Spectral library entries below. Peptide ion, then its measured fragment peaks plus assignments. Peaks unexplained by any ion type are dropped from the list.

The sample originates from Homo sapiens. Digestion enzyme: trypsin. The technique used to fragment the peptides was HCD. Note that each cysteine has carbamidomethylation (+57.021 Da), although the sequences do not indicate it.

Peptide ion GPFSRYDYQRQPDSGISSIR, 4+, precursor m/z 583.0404
101.07; 10 <imm. Q>
120.08; 33 <imm. F>
127.09; 46 <a2>
136.08; 18 <imm. Y>
155.08; 21 <b2>
175.12; 17 <y1>
375.24; 19 <y3>
462.27; 100 <y4>
575.35; 10 <y5>
632.37; 11 <y6>
676.67; 27 <y17^3+>
699.84; 8 <b11^2+>
719.41; 17 <y7>
725.69; 86 <y18^3+>
753.89; 9 <y13^2+>
754.38; 9 <y13^2+ 13C>
805.87; 17 <b13^2+>
849.39; 14 <b14^2+>
868.90; 14 <b15-H2O^2+>
869.39; 17 <b15-NH3^2+>
877.90; 58 <b15^2+>
ID confidence: 0.99

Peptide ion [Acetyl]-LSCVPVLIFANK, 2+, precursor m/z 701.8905
128.11; 23 <a1>
133.04; 9 <imm. C(cam)>
169.13; 4 <internal VP-CO>
197.13; 6 <internal VP>
215.14; 5 <a2>
225.12; 6 <b2-H2O>
243.13; 8 <b2>
248.07; 3 <internal SC>
261.16; 3 <y2>
310.21; 10 <internal PVL>
357.16; 5 <internal CVP>
385.15; 33 <b3-H2O>
403.16; 19 <b3>
423.30; 6 <internal PVLI>
451.28; 4 <y8^2+>
479.26; 14 <y4>
570.36; 5 <internal PVLIF>
592.35; 9 <y5>
641.40; 5 <internal PVLIFA>
705.43; 7 <y6>
804.50; 5 <y7>
884.54; 3 <y8-NH3>
901.55; 100 <y8>
1000.62; 12 <y9>
1160.64; 12 <y10>
1247.69; 6 <y11>
ID confidence: 0.99

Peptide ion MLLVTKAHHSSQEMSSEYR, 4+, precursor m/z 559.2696
110.07; 6 <imm. H>
136.07; 5 <imm. Y>
158.09; 7 <y1-NH3>
175.12; 14 <y1>
185.16; 19 <internal LV-CO>
199.18; 7 <internal LL-CO>
213.16; 8 <internal LV>
217.14; 89 <a2>
227.17; 6 <internal LL>
230.15; 5 <internal TK>
245.13; 49 <b2>
275.12; 4 <internal HH>
338.18; 80 <y2>
358.21; 26 <b3>
449.21; 4 <y3-H2O>
467.22; 17 <y3>
554.25; 42 <y4>
623.27; 7 <y5-H2O>
641.29; 100 <y5>
667.35; 6 <b12^2+>
723.36; 5 <b13-NH3^2+>
731.87; 16 <b13^2+>
772.32; 15 <y6>
901.37; 5 <y7>
ID confidence: 0.99

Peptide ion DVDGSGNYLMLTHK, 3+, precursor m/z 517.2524
104.05; 5 <imm. M>
110.07; 10 <imm. H>
129.10; 15 <y1-H2O>
130.09; 7 <y1-NH3>
136.08; 33 <imm. Y>
147.11; 15 <y1>
187.11; 100 <a2>
215.10; 15 <b2>
215.14; 12 <internal LT>
239.11; 5 <internal TH>
284.17; 9 <y2>
385.22; 9 <y3>
498.31; 8 <y4>
629.35; 17 <y5>
742.43; 15 <y6>
905.49; 7 <y7>
ID confidence: 0.99

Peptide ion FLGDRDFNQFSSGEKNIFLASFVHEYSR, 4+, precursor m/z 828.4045
120.08; 100 <imm. F>
175.12; 21 <y1>
233.17; 41 <a2>
261.16; 20 <b2>
346.16; 40 <y5^2+>
395.70; 16 <y6^2+>
425.21; 15 <y3>
547.26; 17 <b9^2+>
554.26; 46 <y4>
691.32; 72 <y5>
790.38; 33 <y6>
921.92; 32 <b16^2+>
937.45; 31 <y7>
965.45; 29 <b8>
978.47; 31 <b17^2+>
992.50; 15 <y17^2+>
1024.48; 53 <y8>
1036.01; 15 <y18^2+>
1093.50; 39 <b9>
1095.52; 60 <y9>
1208.60; 30 <y10>
1240.57; 17 <b10>
1355.67; 39 <y11>
1582.80; 15 <y13>
1600.70; 15 <b14>
ID confidence: 0.99